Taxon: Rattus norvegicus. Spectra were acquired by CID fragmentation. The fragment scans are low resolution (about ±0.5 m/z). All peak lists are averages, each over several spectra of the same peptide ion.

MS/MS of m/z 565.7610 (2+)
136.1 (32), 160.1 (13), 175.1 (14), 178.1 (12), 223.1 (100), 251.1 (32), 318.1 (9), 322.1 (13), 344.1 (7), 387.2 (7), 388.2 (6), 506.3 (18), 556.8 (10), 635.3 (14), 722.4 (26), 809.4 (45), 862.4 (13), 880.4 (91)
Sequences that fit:
1) SYASSETMVR [near certain]
Chemical formula: C46H75N13O18S; Calculated mass: 1129.5074 Da; Intensity explained: 92%; Cleavages seen: 6 of 9; Order not fixed by the main ion series: S1-Y2, T7-V9
Matched peaks:
136.1  immonium Y
175.1  y1
223.1  a2
251.1  b2
318.1  y5^2
322.1  b3
387.2  y3-H2O
506.3  y4
556.8  precursor-H2O^2
635.3  y5
722.4  y6
809.4  y7
862.4  y8-H2O
880.4  y8